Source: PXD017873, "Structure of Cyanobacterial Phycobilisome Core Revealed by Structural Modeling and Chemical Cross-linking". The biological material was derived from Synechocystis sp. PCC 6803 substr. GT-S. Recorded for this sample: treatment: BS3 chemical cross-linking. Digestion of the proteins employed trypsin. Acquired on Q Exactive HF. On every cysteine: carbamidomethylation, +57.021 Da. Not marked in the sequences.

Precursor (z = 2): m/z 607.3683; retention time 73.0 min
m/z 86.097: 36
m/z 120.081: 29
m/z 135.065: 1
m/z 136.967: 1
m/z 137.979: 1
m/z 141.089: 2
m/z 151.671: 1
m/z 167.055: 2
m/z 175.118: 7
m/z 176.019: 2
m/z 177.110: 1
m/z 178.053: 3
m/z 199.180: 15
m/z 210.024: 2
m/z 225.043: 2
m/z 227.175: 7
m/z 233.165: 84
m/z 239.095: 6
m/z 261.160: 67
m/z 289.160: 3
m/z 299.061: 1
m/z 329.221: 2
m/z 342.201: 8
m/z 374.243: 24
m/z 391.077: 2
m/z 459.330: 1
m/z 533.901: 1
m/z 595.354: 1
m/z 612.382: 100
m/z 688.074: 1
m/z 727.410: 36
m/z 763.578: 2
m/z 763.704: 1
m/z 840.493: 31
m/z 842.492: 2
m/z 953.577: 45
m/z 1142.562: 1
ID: FILIDPLINR
Estimated confidence: very strong
Molecular formula: C58H96N14O14 | Monoisotopic mass: 1212.7230 Da | Error: -0.8 ppm | Bonds covered: 6 of 9 | Species: Synechocystis sp. | Order not fixed by the main ion series: F1-I2, P6-I8
Assigned peaks:
86.097: immonium L/I
120.081: immonium F
175.118: y1
199.180: internal IL-CO
227.175: internal IL
233.165: a2
261.160: b2
289.160: y2
342.201: internal LID
374.243: b3
595.354: y5-NH3
612.382: y5
727.410: y6
840.493: y7
953.577: y8